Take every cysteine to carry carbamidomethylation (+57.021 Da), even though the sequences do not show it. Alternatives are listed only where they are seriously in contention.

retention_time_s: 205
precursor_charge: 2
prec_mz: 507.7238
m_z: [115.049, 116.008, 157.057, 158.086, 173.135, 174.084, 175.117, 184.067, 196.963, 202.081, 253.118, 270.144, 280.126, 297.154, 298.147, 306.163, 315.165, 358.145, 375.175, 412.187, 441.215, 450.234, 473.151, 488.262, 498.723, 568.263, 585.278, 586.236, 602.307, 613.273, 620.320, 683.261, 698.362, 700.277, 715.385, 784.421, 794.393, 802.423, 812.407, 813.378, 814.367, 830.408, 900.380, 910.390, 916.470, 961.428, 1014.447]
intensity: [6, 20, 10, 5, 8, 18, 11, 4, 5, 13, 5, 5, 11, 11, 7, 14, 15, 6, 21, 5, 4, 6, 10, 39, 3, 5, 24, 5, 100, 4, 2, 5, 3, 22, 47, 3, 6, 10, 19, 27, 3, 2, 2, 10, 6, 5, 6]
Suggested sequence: NSLNIS[+79.9663]MR 0.99
Molecular formula: C37H68N13O16PS; Calculated monoisotopic mass: 1013.4365 Da; Intensity explained: 66%; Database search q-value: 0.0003; Observed mass: 1013.433 Da; Residues the ladder does not order: none
Ions assigned: 174.08 -> a2; 175.12 -> y1; 184.07 -> b2-H2O; 202.08 -> b2; 297.15 -> b3-H2O; 306.16 -> y2; 315.17 -> b3; 375.18 -> y3-H3PO4; 412.19 -> b4-NH3; 473.15 -> y3; 488.26 -> y4-H3PO4; 498.72 -> prec-H2O^2; 586.24 -> y4; 602.31 -> y5-H3PO4; 683.26 -> y5-NH3; 700.28 -> y5; 715.39 -> y6-H3PO4; 802.42 -> y7-H3PO4; 813.38 -> y6; 900.38 -> y7

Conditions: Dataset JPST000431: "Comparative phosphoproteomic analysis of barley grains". The study asks how abscisic acid signalling through protein phosphorylation changes during after-ripening, when barley seed dormancy is lost. Phosphoproteomes of embryos from barley grains were compared. Recorded for this sample: organism: Hordeum vulgare; material: seed embryo; extract: phosphopeptide enrichment (HAMMOC). The proteins underwent trypsin digestion. Spectra from TripleTOF 5600.